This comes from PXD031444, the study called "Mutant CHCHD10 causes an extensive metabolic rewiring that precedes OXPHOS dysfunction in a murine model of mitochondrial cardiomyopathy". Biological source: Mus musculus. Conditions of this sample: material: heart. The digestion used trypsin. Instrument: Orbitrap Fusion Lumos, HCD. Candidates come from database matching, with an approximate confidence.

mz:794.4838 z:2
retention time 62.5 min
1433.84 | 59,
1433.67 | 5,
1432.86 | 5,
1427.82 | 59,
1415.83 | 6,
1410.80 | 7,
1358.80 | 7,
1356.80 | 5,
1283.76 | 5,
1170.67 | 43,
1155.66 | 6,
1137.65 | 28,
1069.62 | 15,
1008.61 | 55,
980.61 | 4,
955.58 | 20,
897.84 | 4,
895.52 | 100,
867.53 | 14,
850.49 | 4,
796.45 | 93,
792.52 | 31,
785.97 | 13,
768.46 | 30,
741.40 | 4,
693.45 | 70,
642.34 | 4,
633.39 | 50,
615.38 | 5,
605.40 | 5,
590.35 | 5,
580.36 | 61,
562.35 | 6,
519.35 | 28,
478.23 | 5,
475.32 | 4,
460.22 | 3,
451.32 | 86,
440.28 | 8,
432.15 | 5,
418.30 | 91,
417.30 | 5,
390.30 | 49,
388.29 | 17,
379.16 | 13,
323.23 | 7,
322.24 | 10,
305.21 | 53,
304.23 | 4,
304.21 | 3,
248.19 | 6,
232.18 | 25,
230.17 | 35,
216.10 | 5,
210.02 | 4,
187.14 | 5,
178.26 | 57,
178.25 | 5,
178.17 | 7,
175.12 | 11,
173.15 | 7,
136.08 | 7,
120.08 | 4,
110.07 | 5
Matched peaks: 451.32 = y1, 580.36 = y2, 693.45 = y3, 792.52 = y4, 955.58 = y5, 1069.62 = y6, 1170.67 = y7, 418.30 = b1, 519.35 = b2, 633.39 = b3, 796.45 = b4, 895.52 = b5, 1008.61 = b6, 1137.65 = b7, 562.35 = y2-H2O, 615.38 = b3-H2O, 390.30 = a1, 605.40 = a3, 768.46 = a4, 867.53 = a5, 980.61 = a6, 785.97 = parent-NH3²⁺, 216.10 = int. TN, 379.16 = int. TNY, 478.23 = int. TNYV, 136.08 = imm(Y), 305.21 = whole tag
Sequences that fit:
1. [TMTpro]-ITNYVIEK[TMTpro] | 0.50
2. [TMTpro]-ITNYVLEK[TMTpro] | 0.50
Leucine and isoleucine cannot be told apart here.